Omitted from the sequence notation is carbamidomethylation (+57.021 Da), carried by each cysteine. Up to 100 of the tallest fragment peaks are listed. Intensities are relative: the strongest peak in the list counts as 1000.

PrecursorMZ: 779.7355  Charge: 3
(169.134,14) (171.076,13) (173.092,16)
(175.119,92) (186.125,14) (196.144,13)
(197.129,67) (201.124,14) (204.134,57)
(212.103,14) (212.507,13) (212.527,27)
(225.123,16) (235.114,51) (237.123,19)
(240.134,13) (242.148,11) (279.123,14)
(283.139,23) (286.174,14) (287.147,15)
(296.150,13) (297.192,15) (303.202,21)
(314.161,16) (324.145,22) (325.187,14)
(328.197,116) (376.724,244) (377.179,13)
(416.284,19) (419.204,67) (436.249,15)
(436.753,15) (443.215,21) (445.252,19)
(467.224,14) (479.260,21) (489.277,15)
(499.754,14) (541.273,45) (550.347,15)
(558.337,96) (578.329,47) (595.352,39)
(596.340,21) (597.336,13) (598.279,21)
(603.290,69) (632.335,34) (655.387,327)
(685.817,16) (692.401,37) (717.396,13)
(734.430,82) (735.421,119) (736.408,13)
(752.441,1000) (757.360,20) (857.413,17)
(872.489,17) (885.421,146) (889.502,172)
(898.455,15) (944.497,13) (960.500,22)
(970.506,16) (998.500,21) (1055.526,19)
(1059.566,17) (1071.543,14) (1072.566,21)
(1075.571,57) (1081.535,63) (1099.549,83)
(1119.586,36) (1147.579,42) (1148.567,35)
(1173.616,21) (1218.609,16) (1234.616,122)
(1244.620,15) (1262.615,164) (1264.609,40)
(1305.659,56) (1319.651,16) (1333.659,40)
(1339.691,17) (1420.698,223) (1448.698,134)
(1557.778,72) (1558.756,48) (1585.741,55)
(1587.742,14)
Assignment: DFRPSPGQITYWHPPGGLGVR
Probability: 99%
Other candidates: n/a
Mods: none
Elemental formula: C108H157N31O28
Theoretical neutral mass: 2336.1814 Da
Precursor mass error: +1.4 ppm
Explained intensity: 72%
Source protein: Biotin carboxylase (SAMN04488557_2432, A0A1I7NJH5)
Neutral mass: 2336.185 Da
Stretches of unproven order: D1-R3, P4-S5, P6-G7, G16-V20
Interpreted peaks: 175.119 y1; 212.103 int. PGG; 242.148 int. QI; 283.139 int. PGQ; 296.150 int. WH-CO; 324.145 int. WH; 325.187 int. PGGL; 328.197 y7++; 376.724 y8++; 419.204 b3; 443.215 b8++; 445.252 y9++; 467.224 int. PSPGQ; 479.260 int. PPGGLG; 499.754 b9++; 541.273 b10-H2O++; 558.337 y6; 603.290 b5; 655.387 y7; 735.421 y8-NH3; 752.441 y8; 757.360 b7; 885.421 b8; 889.502 y9; 970.506 a9; 998.500 b9; 1075.571 y10; 1081.535 b10-H2O; 1099.549 b10; 1234.616 a11; 1244.620 b11-H2O; 1262.615 b11; 1339.691 y12; 1420.698 a12; 1448.698 b12; 1585.741 b13

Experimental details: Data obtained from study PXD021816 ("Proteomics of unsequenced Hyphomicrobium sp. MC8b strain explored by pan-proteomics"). The sample under study is from Hyphomicrobium sp. MC8b. Cell pellets lysed in LDS buffer with bead beating; short SDS-PAGE, single gel band in-gel trypsin digestion; nanoLC C18 90-min gradient on Q Exactive HF, Top20 data-dependent HCD, label-free quantification. Sample conditions: strain: MC8b; material: cells; medium: mineral minimal medium; time: exponential phase; genome: PRJEB40967. The enzyme used for digestion was trypsin. The mass spectrometer was Q Exactive HF.